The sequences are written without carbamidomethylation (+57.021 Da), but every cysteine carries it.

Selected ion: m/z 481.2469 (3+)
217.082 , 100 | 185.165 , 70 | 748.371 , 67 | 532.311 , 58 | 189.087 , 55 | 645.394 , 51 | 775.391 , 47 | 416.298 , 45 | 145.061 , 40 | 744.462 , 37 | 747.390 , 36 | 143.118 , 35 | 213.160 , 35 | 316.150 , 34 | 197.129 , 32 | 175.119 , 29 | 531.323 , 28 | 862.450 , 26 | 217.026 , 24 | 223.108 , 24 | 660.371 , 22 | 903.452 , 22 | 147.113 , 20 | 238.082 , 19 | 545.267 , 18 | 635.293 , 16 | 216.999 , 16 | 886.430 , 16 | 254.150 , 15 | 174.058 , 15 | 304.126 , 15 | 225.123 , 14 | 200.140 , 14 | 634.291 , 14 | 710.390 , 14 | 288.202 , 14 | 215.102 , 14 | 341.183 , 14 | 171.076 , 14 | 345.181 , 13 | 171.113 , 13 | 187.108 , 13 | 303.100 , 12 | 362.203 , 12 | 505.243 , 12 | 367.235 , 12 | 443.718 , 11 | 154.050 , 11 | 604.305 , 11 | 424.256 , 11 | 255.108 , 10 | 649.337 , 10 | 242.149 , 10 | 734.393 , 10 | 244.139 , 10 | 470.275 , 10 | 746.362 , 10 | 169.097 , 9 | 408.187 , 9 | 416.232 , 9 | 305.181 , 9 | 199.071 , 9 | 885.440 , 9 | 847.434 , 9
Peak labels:
147.11 → y1 +K
416.30 → y3 +LR
531.32 → y4 +D
660.37 → y5 +E
775.39 → y6 +D
903.45 → y7 +Q
649.34 → y11++
145.06 → b2 +SG
200.14 → y3-NH3++
885.44 → y7-H2O
886.43 → y7-NH3
443.72 → y7-NH3++
238.08 → b3-H2O
408.19 → b5-H2O
Peptide candidates:
#1 SGQ(-nh3)LGLQDEDLRK - 0.70

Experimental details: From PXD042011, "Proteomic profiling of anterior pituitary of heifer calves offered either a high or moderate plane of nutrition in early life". Organism(s): Bos taurus. Protease for the digest: trypsin. Setup: Q Exactive HF, HCD.